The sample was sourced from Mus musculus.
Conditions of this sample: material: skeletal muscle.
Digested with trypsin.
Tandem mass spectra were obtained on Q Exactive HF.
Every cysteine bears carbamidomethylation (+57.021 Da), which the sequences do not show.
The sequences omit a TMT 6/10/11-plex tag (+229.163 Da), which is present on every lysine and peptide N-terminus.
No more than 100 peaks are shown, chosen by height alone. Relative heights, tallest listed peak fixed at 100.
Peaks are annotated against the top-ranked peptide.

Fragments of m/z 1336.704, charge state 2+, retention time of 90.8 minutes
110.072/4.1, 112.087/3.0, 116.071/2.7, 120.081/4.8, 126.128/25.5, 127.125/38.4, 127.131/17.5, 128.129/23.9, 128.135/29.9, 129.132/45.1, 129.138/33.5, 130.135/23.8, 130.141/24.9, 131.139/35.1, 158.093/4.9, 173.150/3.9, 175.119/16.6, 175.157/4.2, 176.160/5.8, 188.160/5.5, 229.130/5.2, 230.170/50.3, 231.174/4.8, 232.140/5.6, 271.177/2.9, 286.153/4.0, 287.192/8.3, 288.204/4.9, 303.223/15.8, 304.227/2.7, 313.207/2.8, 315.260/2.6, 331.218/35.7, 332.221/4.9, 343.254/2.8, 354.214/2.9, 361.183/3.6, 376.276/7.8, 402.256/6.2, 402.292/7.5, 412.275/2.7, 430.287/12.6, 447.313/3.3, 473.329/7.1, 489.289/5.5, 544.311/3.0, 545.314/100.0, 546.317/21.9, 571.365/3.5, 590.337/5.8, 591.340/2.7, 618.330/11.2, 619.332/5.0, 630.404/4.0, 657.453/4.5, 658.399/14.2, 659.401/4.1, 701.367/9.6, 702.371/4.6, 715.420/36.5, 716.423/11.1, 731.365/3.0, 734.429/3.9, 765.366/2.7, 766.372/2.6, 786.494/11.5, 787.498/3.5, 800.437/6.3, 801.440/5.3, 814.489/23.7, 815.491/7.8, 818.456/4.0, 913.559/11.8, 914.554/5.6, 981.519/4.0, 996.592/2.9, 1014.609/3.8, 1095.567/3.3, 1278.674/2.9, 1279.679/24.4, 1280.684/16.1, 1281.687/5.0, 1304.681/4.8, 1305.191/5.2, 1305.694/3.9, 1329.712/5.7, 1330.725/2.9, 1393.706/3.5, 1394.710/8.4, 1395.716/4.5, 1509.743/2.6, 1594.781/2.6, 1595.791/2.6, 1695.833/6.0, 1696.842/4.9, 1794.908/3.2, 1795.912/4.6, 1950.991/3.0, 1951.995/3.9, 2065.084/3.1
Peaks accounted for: 175.119 y1 +R, 288.204 y2 +L, 331.218 b1 +T, 430.287 b2 +V, 545.314 b3 +D, 658.399 b4 +I, 715.420 b5 +G, 814.489 b6 +V, 913.559 b7 +V, 1014.609 b8 +T, 1329.712 b11 +AED, 158.093 y1-NH3, 271.177 y2-NH3, 818.456 y8-CH4SO, 981.519 y9-CH4SO, 1095.567 y10-CH4SO, 1279.679 y12-CH4SO, 1394.710 y13-CH4SO, 1594.781 y15-CH4SO, 1695.833 y16-CH4SO, 1794.908 y17-CH4SO, 1950.991 y19-CH4SO, 412.275 b2-H2O, 996.592 b8-H2O, 303.223 a1, 402.292 a2, 630.404 a4, 786.494 a6, 112.087 R-NH3 immonium, 120.081 F immonium, 230.170 intact tag, 126.128 reporter ion, 127.125 reporter ion, 127.131 reporter ion, 128.129 reporter ion, 128.135 reporter ion, 129.132 reporter ion, 129.138 reporter ion, 130.135 reporter ion, 130.141 reporter ion, 131.139 reporter ion, 231.174 intact tag M+1, 304.227 a1 M+1, 332.221 b1 M+1, 546.317 b3 M+1, 659.401 b4 M+1, 716.423 b5 M+1, 787.498 a6 M+1, 815.491 b6 M+1, 914.554 b7 M+1, 1280.684 y12-CH4SO M+1, 1281.687 y12-CH4SO M+2, 1330.725 b11 M+1, 1395.716 y13-CH4SO M+1, 1595.791 y15-CH4SO M+1, 1696.842 y16-CH4SO M+1, 1795.912 y17-CH4SO M+1, 1951.995 y19-CH4SO M+1
Likeliest peptide: TVDIGVVTAEDALNYGFSGVM(+15.99)LR (confidence 99%)
Calculated monoisotopic mass: 2671.3730 Da | Source protein: NADH dehydrogenase [ubiquinone] iron-sulfur protein 2, mitochondrial (Ndufs2, Q91WD5) | Species: Mus musculus | Observed mass: 2671.393 Da | Order not fixed by the main ion series: A9-D11, A12-M21
Further peaks fit a co-eluting peptide: TASEM(+15.99)VLADDNFSTIVAAVEEGR, 2+, precursor 1335.66. Ions: 232.140 y2, 361.183 y3, 402.256 b2, 489.289 b3, 618.330 b4, 731.365 y7, 765.366 b5, 1278.674 y12